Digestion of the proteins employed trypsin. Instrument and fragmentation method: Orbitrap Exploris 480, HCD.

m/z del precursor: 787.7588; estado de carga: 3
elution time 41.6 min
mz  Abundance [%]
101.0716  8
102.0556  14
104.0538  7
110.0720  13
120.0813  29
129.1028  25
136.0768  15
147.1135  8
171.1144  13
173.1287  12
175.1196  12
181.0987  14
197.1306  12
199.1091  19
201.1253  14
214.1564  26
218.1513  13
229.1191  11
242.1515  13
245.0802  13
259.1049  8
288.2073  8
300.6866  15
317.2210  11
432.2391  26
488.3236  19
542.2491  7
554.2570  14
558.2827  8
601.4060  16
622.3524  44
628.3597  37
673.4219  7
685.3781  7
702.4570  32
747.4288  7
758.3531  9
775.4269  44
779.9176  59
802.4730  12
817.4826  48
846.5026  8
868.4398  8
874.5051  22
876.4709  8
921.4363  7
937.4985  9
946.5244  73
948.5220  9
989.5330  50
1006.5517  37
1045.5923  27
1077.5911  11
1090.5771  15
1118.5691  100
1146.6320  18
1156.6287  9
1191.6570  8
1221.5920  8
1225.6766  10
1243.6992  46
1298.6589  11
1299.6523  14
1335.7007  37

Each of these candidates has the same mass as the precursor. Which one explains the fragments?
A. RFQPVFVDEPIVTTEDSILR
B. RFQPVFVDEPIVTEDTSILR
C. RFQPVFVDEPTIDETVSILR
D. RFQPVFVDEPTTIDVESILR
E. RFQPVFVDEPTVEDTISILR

(E)
Matched b and y fragment ions: 12 for A, 12 for B, 14 for C, 13 for D and 17 for E.

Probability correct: 99%
Peak identities:
- 175.1196: y1
- 288.2073: y2
- 488.3236: y4
- 601.4060: y5
- 702.4570: y6
- 817.4826: y7
- 946.5244: y8
- 1045.5923: y9
- 1146.6320: y10
- 1243.6992: y11
- 622.3524: y11(2+)
- 432.2391: b3
- 628.3597: b5
- 775.4269: b6
- 874.5051: b7
- 989.5330: b8
- 1118.5691: b9
- 1225.6766: y11-18
- 1298.6589: b11-18
- 1299.6523: b11-17
- 846.5026: a7
- 1090.5771: a9
- 171.1144: int PT-28
- 173.1287: int TV-28
- 181.0987: int PT-18
- 197.1306: int PV
- 199.1091: int PT
- 201.1253: int TV
- 229.1191: int VE
- 245.0802: int DE
- 542.2491: int PTVED
- 101.0716: Q immonium
- 102.0556: E immonium
- 120.0813: F immonium